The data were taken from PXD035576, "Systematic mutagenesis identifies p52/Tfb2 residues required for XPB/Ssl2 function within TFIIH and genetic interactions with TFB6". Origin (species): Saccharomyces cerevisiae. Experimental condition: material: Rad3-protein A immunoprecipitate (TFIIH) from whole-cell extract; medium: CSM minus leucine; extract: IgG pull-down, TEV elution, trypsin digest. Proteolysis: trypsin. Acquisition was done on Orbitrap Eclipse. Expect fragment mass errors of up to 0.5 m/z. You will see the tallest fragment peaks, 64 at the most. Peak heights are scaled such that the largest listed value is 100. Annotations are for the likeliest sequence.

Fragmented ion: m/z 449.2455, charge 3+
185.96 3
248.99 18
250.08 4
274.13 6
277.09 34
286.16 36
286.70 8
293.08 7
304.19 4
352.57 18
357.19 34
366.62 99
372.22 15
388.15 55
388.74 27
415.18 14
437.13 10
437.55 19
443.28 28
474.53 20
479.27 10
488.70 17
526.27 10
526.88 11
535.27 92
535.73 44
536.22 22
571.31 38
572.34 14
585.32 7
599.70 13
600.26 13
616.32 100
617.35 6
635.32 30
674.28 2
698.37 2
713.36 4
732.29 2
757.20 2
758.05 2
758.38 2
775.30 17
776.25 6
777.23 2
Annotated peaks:
  274.13 y2 +VR
  571.31 y5 +PSI
  286.16 y5^2
  535.27 y9^2
  357.19 y9^3
  599.70 y10^2 +E
  277.09 b2 +FE
  775.30 b6
  388.15 b6^2
  437.13 b7^2 +P
  526.27 y9-18^2
  372.22 b3-18
  758.38 b6-17
  248.99 a2
  443.28 parent-18^3
  572.34 y5 isotope
  776.25 b6 isotope
Leading candidate: FEIRNDPSIVR
Certainty: 0.98
Formula: C59H96N18O18; Monoisotopic mass: 1344.7150 Da; Error: -0.2 ppm; Share of listed intensity explained: 46%; Bonds covered: 5 of 10; Protein match: General transcription and DNA repair factor IIH helicase subunit XPD/RAD3 (RAD3, P06839); Position in protein: 510-520; Observed mass: 1344.715 Da